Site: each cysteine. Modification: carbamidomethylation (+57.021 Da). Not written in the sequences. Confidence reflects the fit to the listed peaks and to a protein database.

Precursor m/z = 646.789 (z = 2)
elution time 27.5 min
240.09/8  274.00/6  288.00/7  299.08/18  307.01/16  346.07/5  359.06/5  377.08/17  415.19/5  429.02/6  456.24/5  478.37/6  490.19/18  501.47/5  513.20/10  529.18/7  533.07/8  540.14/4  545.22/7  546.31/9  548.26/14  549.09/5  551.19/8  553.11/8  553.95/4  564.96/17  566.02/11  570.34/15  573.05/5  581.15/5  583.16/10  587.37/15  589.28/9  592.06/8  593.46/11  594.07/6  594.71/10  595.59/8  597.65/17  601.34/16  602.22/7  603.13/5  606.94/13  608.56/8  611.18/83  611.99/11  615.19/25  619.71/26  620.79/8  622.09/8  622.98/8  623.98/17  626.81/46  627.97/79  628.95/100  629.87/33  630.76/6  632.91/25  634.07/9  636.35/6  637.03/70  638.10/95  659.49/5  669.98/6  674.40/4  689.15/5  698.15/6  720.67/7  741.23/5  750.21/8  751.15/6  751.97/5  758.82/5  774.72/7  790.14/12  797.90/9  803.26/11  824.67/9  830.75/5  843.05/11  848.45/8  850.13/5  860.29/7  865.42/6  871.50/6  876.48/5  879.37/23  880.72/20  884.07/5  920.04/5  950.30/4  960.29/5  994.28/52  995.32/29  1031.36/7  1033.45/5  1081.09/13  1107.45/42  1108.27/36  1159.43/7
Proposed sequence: NAIDEMELDN(deam)K
Confidence: 98%
Modifications: deamidation on N10 | Elemental formula: C52H85N13O23S | Calculated monoisotopic mass: 1291.5602 Da | Explained intensity: 24% | Cleavages seen: 7 of 10 | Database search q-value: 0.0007 | Order taken from the database: N1-A2, M6-E7, N10-K11
Peak identities:
377.08: y3
490.19: y4
750.21: y6
879.37: y7
994.28: y8
1107.45: y9
299.08: b3
803.26: b7
1031.36: b9
359.06: y3-H2O
638.10: precursor-H2O++
995.32: y8 13C
1108.27: y9 13C

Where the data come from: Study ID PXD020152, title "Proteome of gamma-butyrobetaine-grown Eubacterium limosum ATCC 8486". In terms of species, the sample is from Eubacterium limosum. Conditions of this sample: strain: ATCC 8486; genome: CP019962.1; material: cells; treatment: gamma-butyrobetaine as growth substrate; dose: 50 mM; medium: defined anaerobic low salt medium. Proteolysis: trypsin. Measured on Orbitrap Fusion. Fragments were measured at unit resolution, so match them within 0.5 m/z.